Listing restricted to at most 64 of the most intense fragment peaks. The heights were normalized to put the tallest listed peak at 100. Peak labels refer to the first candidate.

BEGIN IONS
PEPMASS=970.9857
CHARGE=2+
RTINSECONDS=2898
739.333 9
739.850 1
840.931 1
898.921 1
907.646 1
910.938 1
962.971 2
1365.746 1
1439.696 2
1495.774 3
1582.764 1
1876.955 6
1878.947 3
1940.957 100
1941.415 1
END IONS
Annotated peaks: [(840.931, "y(14)++"), (1940.957, "precursor+")]
Leading candidate: M(ox)LVEYTQNQKDVLSEK (prob. 0.60)
Neutral mass: 1939.957 Da

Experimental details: Sample: Homo sapiens. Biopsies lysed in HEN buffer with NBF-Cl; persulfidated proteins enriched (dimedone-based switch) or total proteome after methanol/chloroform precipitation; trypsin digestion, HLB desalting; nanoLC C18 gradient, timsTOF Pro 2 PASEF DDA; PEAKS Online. Conditions of this sample: material: esophageal biopsy. The digest was prepared with trypsin. Acquired on timsTOF Pro 2.